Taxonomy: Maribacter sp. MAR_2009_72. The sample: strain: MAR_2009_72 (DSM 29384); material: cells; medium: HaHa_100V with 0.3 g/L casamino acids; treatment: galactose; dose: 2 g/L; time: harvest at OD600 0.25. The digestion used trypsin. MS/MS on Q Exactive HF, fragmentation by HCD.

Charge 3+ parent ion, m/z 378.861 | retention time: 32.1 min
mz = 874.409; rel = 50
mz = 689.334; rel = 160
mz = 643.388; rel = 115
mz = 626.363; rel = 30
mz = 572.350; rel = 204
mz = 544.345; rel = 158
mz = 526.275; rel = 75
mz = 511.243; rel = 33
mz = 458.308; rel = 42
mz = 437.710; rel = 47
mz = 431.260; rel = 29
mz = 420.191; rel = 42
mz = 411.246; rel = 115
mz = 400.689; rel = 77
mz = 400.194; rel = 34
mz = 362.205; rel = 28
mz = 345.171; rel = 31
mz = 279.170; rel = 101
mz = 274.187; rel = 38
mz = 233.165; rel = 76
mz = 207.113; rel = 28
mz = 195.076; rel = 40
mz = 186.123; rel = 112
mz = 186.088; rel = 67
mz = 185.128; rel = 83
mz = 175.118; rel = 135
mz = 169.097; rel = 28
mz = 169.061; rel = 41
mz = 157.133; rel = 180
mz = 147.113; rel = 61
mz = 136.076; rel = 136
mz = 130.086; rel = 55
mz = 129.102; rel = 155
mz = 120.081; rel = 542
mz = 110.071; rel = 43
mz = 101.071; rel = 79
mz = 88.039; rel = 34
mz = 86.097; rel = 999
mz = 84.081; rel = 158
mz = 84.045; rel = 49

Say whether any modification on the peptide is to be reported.
No, none to report.

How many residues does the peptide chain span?
It has 9 residues.

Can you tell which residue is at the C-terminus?
Arginine, symbol R.

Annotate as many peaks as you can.
175.118: y1 +R | 274.187: y2 +V | 411.246: y3 +H | 526.275: y4 +D | 689.334: y5 +Y | 345.171: y5++ | 874.409: y7 +GQ | 437.710: y7++ | 511.243: y8++ +F | 400.194: y6-H2O++ | 400.689: y6-NH3++ | 233.165: a2 | 186.088: internal GQ | 84.045: imm. Q-NH3 | 86.097: imm. L/I | 88.039: imm. D | 101.071: imm. Q | 110.071: imm. H | 120.081: imm. F | 136.076: imm. Y

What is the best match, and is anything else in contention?
IFGQYDHVR
Confidence: confident

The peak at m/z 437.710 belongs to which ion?
What appears at m/z 437.710 is y7++, namely the last 7 residues (GQYDHVR), charge 2+.

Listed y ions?
y1, y2, y3, y4, y5, y7 and y8.

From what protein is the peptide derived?
Methyltransferase domain-containing protein (SAMN05192545_0401, A0ABY0U1G8, Maribacter dokdonensis), residues 199 to 207; the same sequence is also encoded elsewhere (other genes: 3).